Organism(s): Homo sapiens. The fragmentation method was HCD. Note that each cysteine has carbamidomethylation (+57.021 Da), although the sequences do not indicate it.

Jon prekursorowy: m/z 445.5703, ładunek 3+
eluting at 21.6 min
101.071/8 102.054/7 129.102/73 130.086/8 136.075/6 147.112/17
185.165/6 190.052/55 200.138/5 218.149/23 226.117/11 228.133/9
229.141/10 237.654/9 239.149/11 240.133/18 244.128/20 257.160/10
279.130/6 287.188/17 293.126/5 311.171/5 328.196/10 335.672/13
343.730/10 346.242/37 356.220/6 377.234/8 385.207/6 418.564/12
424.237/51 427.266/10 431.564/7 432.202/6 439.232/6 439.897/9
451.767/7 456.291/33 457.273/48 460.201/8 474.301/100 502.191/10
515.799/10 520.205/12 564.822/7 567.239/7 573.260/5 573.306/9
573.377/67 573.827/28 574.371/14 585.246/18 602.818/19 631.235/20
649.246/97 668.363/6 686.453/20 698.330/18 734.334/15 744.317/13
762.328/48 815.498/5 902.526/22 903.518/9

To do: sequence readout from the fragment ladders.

Precursor (3+) at m/z 445.5703: neutral mass 1333.689 Da.

y series from the C-terminal end, starting value H2O + H+ (19.018):
y1 147.112: +128.094 = K
y2 218.149: +71.037 = A
y3 346.242: +128.093 = K
y4 474.301: +128.059 = Q
y6 686.453: +212.152 = possibly L/I + V (order not shown)
y7 815.498: +129.045 = E
y8 902.526: +87.028 = S
Step from the last y ion to MH+: 432.17 = a gap, left open

b ions, from the N-terminus, starting at a proton (1.007):
b1 190.052: +189.045 = M(+15.99) with the terminal +42.01
b? 520.205: +330.153 = a gap, left open
b? 649.246: +129.041 = E
b? 762.328: +113.082 = L/I

Given the precursor mass, the b ion at 190.052 and the y ion at 902.526 break bonds that are 243.13 apart: possibly D + K, or R + S (order not shown)
Given the precursor mass, the b ion at 762.328 and the y ion at 474.301 break bonds that are 99.07 apart: V

Sequence with mass gaps: [Acetyl]-M[Oxidation][243.13]SELVQKAK. Any L could be I.

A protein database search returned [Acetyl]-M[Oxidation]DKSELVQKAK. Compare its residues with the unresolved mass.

- DK: calculated 243.122, observed 243.13
The peptide's calculated mass is 1333.691 Da.

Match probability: 99%
Explained peaks: 101.071 Q immonium; 102.054 E immonium; 129.102 y1-H2O; 130.086 y1-NH3; 147.112 y1; 190.052 b1; 200.138 y2-H2O; 218.149 y2; 228.133 VQ internal; 229.141 y4-NH3++; 237.654 y4++; 244.128 DK internal; 257.160 QK internal; 287.188 y5++; 328.196 QKA internal; 343.730 y6++; 346.242 y3; 424.237 parent-CH4SO+++; 427.266 VQKA internal; 439.897 parent-NH3+++; 451.767 y8++; 456.291 y4-H2O; 457.273 y4-NH3; 460.201 DKSE internal; 474.301 y4; 502.191 b4-H2O; 520.205 b4; 585.246 b5-CH4SO; 631.235 b5-H2O; 649.246 b5; 686.453 y6; 698.330 b6-CH4SO; 734.334 a6; 744.317 b6-H2O; 762.328 b6; 815.498 y7; 902.526 y8